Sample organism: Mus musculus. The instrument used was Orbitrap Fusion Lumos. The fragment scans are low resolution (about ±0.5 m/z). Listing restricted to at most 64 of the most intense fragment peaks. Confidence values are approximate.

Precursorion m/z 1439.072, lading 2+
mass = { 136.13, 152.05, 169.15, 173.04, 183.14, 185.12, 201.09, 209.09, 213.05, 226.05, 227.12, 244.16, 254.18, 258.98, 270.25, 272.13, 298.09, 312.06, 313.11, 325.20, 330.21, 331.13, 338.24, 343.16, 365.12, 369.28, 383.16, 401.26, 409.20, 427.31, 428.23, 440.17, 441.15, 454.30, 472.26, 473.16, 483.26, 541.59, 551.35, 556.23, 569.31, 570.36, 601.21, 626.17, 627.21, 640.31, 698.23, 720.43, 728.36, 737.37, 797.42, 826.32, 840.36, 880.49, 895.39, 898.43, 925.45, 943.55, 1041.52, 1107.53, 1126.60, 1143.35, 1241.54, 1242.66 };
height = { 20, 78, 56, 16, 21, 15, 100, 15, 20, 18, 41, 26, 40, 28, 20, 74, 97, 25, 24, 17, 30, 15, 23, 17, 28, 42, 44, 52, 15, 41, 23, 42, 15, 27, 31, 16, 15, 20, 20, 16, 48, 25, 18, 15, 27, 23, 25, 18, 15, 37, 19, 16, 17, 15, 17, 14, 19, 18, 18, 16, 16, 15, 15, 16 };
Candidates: no reliable match